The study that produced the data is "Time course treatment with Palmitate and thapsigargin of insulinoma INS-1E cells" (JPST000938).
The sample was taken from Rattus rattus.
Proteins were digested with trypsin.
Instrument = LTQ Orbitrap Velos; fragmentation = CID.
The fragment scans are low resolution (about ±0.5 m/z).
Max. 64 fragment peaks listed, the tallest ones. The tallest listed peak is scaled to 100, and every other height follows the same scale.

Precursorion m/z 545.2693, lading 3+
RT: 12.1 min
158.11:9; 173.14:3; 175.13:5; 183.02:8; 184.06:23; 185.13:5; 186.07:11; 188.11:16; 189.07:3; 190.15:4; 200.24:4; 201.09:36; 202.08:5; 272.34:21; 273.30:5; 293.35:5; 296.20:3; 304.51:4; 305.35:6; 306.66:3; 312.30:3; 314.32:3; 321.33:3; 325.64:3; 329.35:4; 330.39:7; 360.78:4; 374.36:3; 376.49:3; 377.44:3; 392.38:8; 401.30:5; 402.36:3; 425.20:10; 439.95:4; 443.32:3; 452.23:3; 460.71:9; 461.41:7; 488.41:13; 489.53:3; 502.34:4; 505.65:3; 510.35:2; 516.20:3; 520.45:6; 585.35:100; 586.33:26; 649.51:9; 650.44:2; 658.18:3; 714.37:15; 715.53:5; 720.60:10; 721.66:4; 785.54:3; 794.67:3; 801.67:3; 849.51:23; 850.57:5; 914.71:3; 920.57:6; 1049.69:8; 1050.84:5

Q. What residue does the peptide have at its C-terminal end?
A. Arginine, written R.

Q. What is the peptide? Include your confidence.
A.
1. (+304.21)-SQEAEAEPSEPR	firm, 99%

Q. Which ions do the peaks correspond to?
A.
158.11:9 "?"; 173.14:3 "?"; 175.13:5 "?"; 183.02:8 "?"; 184.06:23 "?"; 185.13:5 "?"; 186.07:11 "?"; 188.11:16 "?"; 189.07:3 "?"; 190.15:4 "?"; 200.24:4 "?"; 201.09:36 "y3^2+"; 202.08:5 "?"; 272.34:21 "y2"; 273.30:5 "?"; 293.35:5 "?"; 296.20:3 "?"; 304.51:4 "?"; 305.35:6 "?"; 306.66:3 "?"; 312.30:3 "?"; 314.32:3 "?"; 321.33:3 "?"; 325.64:3 "?"; 329.35:4 "?"; 330.39:7 "?"; 360.78:4 "?"; 374.36:3 "?"; 376.49:3 "?"; 377.44:3 "?"; 392.38:8 "b1"; 401.30:5 "y3"; 402.36:3 "?"; 425.20:10 "?"; 439.95:4 "?"; 443.32:3 "?"; 452.23:3 "?"; 460.71:9 "b6^2+"; 461.41:7 "?"; 488.41:13 "y4"; 489.53:3 "y4 13C"; 502.34:4 "?"; 505.65:3 "?"; 510.35:2 "?"; 516.20:3 "?"; 520.45:6 "b2"; 585.35:100 "y5"; 586.33:26 "y5 13C"; 649.51:9 "b3"; 650.44:2 "b3 13C"; 658.18:3 "?"; 714.37:15 "y6"; 715.53:5 "y6 13C"; 720.60:10 "b4"; 721.66:4 "b4 13C"; 785.54:3 "y7"; 794.67:3 "?"; 801.67:3 "?"; 849.51:23 "b5"; 850.57:5 "b5 13C"; 914.71:3 "?"; 920.57:6 "b6"; 1049.69:8 "b7"; 1050.84:5 "b7 13C"